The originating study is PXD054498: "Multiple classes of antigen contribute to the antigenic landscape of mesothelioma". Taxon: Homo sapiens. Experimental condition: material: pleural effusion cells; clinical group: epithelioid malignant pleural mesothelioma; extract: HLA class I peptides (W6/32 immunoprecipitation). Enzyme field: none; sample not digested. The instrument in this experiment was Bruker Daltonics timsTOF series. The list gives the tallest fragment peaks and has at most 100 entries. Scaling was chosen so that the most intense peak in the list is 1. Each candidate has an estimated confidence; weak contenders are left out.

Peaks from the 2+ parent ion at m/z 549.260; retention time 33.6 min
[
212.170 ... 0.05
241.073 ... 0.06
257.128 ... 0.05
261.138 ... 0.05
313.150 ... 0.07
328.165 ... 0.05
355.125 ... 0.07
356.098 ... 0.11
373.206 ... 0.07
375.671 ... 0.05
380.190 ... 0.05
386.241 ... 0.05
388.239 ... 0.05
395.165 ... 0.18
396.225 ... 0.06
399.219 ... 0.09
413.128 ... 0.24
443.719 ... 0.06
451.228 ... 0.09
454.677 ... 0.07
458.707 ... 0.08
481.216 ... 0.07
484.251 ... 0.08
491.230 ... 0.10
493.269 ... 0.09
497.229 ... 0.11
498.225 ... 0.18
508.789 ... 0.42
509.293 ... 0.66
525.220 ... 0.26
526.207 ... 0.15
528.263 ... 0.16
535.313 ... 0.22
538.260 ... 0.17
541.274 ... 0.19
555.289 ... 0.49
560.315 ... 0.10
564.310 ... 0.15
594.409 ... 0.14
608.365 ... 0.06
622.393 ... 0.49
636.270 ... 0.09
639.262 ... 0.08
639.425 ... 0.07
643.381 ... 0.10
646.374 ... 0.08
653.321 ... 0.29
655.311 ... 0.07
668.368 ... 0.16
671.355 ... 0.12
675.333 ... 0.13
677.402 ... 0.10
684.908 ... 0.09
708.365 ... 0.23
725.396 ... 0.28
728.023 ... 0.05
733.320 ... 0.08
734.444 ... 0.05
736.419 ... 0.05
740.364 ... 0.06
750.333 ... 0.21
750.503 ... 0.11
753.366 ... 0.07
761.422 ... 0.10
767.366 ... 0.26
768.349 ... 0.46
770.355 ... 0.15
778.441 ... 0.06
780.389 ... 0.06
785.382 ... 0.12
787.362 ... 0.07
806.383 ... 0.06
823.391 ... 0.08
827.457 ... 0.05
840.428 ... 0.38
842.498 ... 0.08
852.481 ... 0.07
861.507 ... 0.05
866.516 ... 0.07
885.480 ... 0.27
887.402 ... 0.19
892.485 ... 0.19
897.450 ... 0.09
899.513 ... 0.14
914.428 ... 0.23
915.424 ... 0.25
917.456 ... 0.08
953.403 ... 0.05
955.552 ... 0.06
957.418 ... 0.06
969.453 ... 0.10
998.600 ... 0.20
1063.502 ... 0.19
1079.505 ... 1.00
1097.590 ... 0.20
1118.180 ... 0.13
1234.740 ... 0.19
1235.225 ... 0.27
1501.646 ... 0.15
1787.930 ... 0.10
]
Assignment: QEDGIKNFF
Match probability: 0.99
Molecular formula: C50H72N12O16
Explained intensity: 31%
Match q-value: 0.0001
Protein: Trafficking protein particle complex subunit 2 (TRAPPC2, P0DI81)
Location: 91-99
Species: Homo sapiens
Assignments: b2-17 = 241.07 | y2 = 313.15 | b3-18 = 355.13 | b3-17 = 356.10 | b4-17 = 413.13 | b5-18 = 525.22 | b5-17 = 526.21 | y4-17 = 538.26 | y4 = 555.29 | b6-18 = 653.32 | y5 = 668.37 | b6 = 671.36 | y6-17 = 708.37 | y6 = 725.40 | b7-18 = 767.37 | b7-17 = 768.35 | b7 = 785.38 | y7-17 = 823.39 | y7 = 840.43 | b8-18 = 914.43 | b8-17 = 915.42 | y8 = 969.45